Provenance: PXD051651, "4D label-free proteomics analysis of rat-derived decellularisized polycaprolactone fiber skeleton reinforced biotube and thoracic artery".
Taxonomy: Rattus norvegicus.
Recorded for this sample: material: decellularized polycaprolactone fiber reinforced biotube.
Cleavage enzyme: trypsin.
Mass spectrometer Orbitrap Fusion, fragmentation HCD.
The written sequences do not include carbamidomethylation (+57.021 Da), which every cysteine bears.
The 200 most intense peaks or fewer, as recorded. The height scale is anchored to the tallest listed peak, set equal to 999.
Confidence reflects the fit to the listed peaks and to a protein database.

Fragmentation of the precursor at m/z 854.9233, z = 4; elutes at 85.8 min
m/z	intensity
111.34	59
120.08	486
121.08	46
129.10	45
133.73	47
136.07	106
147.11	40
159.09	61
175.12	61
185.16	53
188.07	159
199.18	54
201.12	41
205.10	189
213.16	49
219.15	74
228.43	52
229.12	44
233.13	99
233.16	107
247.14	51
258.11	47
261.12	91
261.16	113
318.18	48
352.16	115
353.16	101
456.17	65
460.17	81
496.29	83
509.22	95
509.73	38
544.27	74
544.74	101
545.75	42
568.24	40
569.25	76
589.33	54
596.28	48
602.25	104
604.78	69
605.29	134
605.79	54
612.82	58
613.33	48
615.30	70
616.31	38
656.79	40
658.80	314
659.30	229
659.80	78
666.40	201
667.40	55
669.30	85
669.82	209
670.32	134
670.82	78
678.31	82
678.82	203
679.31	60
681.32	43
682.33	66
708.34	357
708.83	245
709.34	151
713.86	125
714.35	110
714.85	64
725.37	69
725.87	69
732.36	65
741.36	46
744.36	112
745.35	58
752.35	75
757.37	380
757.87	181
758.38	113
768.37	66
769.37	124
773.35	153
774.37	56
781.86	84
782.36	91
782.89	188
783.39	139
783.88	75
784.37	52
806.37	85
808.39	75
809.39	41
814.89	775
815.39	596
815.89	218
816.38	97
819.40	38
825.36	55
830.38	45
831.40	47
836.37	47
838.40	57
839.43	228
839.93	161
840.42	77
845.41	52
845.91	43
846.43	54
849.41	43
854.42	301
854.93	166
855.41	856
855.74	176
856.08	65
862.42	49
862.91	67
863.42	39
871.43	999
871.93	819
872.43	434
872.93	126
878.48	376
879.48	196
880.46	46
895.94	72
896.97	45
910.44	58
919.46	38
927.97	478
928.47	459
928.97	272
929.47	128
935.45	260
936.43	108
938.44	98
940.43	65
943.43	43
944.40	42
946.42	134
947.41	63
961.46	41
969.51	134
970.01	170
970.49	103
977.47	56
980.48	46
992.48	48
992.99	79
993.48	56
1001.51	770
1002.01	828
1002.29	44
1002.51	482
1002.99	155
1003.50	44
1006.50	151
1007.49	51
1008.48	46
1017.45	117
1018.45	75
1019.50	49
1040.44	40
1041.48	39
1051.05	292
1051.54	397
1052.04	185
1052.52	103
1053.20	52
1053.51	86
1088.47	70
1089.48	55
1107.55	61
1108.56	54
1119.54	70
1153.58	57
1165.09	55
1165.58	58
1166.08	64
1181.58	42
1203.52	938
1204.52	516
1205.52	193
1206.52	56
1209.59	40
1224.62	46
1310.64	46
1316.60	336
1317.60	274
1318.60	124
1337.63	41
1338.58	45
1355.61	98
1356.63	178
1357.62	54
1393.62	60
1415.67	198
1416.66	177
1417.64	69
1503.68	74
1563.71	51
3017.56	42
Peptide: YPPSVAESDAADIVFLIDSSDAM[Oxidation]KPDGIAHIR
Probability: 85%
Alternatives: PYPSVAESDAADIVFLIDSSDAM[Oxidation]KPDGIAHIR (15%)
Two adjacent residues could be the other way round.
Modifications: oxidation on M23
Explained intensity: 57%
Measured neutral mass: 3415.664 Da
Fragment annotation (top candidate): 120.08 (imm(F)), 121.08 (imm(F) M+1), 136.07 (imm(Y)), 175.12 (y1), 185.16 (int(IV-CO)), 201.12 (int(DI-CO)), 213.16 (int(IV)), 229.12 (int(DI)), 233.13 (a2), 233.16 (int(FL-CO)), 247.14 (int(VF)), 258.11 (int(DAA)), 261.12 (b2), 261.16 (int(FL)), 496.29 (y4), 544.27 (b5), 612.82 (y11++), 613.33 (y11++ M+1), 615.30 (b6), 616.31 (b6 M+1), 666.40 (y6), 713.86 (y13++), 744.36 (b7), 757.37 (y14++), 757.87 (y14++ M+1), 758.38 (y14++ M+2), 782.89 (y15-CH4SO++), 783.39 (y15-CH4SO++ M+1), 806.37 (y15-NH3++), 814.89 (y15++), 815.39 (y15++ M+1), 815.89 (y15++ M+2), 816.38 (y15++ M+3), 839.43 (y16-CH4SO++), 854.93 (p++++), 862.42 (y16-H2O++), 862.91 (y16-NH3++), 863.42 (y16-NH3++ M+1), 871.43 (y16++), 871.93 (y16++ M+1), 872.43 (y16++ M+2), 872.93 (y16++ M+3), 878.48 (y8), 879.48 (y8 M+1), 919.46 (y17-NH3++), 927.97 (y17++), 928.47 (y17++ M+1), 928.97 (y17++ M+2), 929.47 (y17++ M+3), 946.42 (b9), 969.51 (y18-CH4SO++), 970.01 (y18-CH4SO++ M+1), 992.99 (y18-NH3++), 1001.51 (y18++), 1002.01 (y18++ M+1), 1002.51 (y18++ M+2), 1017.45 (b10), 1018.45 (b10 M+1), 1051.05 (y19++), 1088.47 (b11), 1089.48 (b11 M+1), 1165.09 (y21++), 1203.52 (b12), 1204.52 (b12 M+1), 1205.52 (b12 M+2), 1206.52 (b12 M+3), 1316.60 (b13), 1317.60 (b13 M+1), 1318.60 (b13 M+2), 1415.67 (b14), 1416.66 (b14 M+1)